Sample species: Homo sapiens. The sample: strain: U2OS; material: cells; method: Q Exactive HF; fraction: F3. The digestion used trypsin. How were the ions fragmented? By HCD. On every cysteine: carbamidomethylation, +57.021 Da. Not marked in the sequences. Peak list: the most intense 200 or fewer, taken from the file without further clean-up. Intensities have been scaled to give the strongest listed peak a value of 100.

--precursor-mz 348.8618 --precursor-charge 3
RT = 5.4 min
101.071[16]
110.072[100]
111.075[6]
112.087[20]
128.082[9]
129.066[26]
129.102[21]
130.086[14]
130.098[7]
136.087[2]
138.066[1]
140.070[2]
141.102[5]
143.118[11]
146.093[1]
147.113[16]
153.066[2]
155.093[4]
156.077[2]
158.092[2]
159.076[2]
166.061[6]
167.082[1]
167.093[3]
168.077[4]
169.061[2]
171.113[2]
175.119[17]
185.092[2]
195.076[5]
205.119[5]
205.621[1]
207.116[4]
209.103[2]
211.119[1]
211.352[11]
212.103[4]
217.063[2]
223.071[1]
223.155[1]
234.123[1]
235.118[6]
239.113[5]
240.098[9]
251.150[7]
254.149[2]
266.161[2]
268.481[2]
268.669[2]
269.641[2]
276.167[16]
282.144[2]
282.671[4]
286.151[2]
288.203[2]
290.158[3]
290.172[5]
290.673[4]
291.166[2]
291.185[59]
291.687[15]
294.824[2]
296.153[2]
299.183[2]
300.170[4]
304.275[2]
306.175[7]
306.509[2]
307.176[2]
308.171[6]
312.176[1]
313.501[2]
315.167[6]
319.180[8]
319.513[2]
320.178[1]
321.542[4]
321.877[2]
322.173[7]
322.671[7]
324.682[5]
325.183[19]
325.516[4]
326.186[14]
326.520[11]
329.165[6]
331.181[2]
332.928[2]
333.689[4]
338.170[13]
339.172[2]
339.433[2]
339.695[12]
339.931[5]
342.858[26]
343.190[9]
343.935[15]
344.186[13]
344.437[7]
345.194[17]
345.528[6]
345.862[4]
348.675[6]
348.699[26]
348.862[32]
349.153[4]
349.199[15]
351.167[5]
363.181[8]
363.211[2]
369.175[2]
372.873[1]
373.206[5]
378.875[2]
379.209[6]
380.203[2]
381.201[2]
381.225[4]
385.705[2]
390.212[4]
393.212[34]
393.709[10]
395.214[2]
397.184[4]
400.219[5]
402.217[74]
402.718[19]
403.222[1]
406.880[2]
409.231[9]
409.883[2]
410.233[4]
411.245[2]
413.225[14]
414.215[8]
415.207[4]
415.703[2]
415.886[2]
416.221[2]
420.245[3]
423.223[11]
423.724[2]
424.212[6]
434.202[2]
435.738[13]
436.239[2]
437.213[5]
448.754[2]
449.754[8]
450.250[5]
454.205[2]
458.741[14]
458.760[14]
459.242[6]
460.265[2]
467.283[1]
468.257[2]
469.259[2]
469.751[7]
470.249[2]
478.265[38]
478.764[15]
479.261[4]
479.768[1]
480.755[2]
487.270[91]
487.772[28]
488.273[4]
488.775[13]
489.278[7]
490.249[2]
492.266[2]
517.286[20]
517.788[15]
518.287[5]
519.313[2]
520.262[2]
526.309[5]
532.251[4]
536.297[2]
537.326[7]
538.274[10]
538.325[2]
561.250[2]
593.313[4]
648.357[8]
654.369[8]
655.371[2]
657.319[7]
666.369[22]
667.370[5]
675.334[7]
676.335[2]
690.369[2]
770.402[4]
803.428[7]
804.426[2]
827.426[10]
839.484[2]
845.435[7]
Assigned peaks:
| m/z | ion |
|---|---|
| 147.113 | y(1) |
| 381.225 | y(3) |
| 537.326 | y(4) |
| 666.369 | y(5) |
| 333.689 | y(5)^2+ |
| 803.428 | y(6) |
| 402.217 | y(6)^2+ |
| 268.481 | y(6)^3+ |
| 458.760 | y(7)^2+ |
| 306.175 | y(7)^3+ |
| 487.270 | y(8)^2+ |
| 325.183 | y(8)^3+ |
| 129.066 | b(2) |
| 379.209 | b(4) |
| 129.102 | y(1)-18 |
| 130.086 | y(1)-17 |
| 266.161 | y(2)-18 |
| 519.313 | y(4)-18 |
| 648.357 | y(5)-18 |
| 324.682 | y(5)-18^2+ |
| 393.212 | y(6)-18^2+ |
| 449.754 | y(7)-18^2+ |
| 478.265 | y(8)-18^2+ |
| 101.071 | a(2) |
| 342.858 | precursor-18^3+ |
| 348.862 | precursor^3+ |
| 143.118 | GL-28 internal |
| 171.113 | GL internal |
| 223.155 | LH-28 internal |
| 235.118 | PH internal |
| 251.150 | LH internal |
| 286.151 | ER internal |
| 308.171 | GLH internal |
| 437.213 | GLHE internal |
| 520.262 | HERP internal |
| 536.297 | LHER internal |
| 110.072 | H immonium |
| 112.087 | R-17 immonium |
| 111.075 | H immonium isotope |
| 306.509 | y(7)^3+ isotope |
| 325.516 | y(8)^3+ isotope |
| 343.190 | precursor-18^3+ isotope |
| 349.199 | precursor^3+ isotope |
| 393.709 | y(6)-18^2+ isotope |
| 402.718 | y(6)^2+ isotope |
| 403.222 | y(6)^2+ 2nd isotope |
| 478.764 | y(8)-18^2+ isotope |
| 479.261 | y(8)-18^2+ 2nd isotope |
| 487.772 | y(8)^2+ isotope |
| 488.273 | y(8)^2+ 2nd isotope |
| 538.325 | y(4) isotope |
| 667.370 | y(5) isotope |
| 804.426 | y(6) isotope |
Proposed sequence: AGLHERPHK
Estimated probability: 0.99
Chemical formula: C45H73N17O12 | Theoretical neutral mass: 1043.5625 Da | Mass error: +1.1 ppm | Neutral mass: 1043.564 Da | Stretches of unproven order: P7-H8